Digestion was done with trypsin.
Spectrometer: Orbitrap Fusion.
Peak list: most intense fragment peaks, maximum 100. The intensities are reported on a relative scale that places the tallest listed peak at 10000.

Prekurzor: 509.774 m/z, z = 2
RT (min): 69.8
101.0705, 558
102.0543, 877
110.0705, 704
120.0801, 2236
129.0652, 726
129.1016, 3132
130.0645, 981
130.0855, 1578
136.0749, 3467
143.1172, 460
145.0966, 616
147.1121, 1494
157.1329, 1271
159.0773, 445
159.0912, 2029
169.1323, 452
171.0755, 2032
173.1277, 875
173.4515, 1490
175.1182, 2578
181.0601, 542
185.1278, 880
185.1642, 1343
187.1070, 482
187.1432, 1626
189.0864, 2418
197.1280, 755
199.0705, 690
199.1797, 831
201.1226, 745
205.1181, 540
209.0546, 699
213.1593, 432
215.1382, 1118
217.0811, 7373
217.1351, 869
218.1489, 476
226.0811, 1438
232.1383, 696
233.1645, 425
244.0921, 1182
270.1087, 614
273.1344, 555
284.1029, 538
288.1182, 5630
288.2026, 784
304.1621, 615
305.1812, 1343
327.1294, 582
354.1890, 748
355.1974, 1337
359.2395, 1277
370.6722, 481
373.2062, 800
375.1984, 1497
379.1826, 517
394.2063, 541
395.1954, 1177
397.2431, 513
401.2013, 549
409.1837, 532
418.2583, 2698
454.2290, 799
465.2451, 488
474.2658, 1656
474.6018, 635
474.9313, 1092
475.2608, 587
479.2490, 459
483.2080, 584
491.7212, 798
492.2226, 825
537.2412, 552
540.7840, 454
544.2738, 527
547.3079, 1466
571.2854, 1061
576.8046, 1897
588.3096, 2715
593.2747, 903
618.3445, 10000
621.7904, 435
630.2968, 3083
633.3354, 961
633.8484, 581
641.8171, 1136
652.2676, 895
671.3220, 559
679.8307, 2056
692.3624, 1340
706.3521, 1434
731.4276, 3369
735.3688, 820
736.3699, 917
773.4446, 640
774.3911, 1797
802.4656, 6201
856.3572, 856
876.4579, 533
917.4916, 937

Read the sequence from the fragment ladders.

The neutral mass of the precursor (m/z 509.774, 2+) is 1017.533 Da.

The y-ion series, read from the C-terminus, with a start of 19.018 (water plus a proton):
y1 147.1121: +128.0943 = K
y2 218.1489: +71.0368 = A
y3 305.1812: +87.0323 = S
y5 547.3079: +242.1267 = a gap consistent with E + L/I, or K + N
y6 618.3445: +71.0366 = A
y7 731.4276: +113.0831 = L/I
y8 802.4656: +71.0380 = A
y9 917.4916: +115.0260 = D
Interval from the last y ion to the full peptide (MH+): 101.05 = T

b ladder from the N-terminus, baseline proton = 1.007:
b2 217.0811: +216.0738 = a gap consistent with C + L/I, or D + T, or E + S
b3 288.1182: +71.0371 = A
b4 401.2013: +113.0831 = L/I

Putting the steps together: TDALA[gap 242.1267]SAK. This is not a full sequence. L = Leu or Ile.

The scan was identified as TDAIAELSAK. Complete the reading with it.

242.1267: EL, 242.127 by calculation
The peptide's calculated mass is 1017.534 Da.

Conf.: very high
Labelled peaks: 102.0543 [E immonium]; 129.1016 [y1-H2O]; 130.0855 [y1-NH3]; 147.1121 [y1]; 189.0864 [a2]; 199.0705 [b2-H2O]; 201.1226 [y2-NH3]; 217.0811 [b2]; 218.1489 [y2]; 270.1087 [b3-H2O]; 288.1182 [b3]; 305.1812 [y3]; 373.2062 [a4]; 401.2013 [b4]; 454.2290 [b5-H2O]; 547.3079 [y5]; 618.3445 [y6]; 731.4276 [y7]; 802.4656 [y8]; 917.4916 [y9]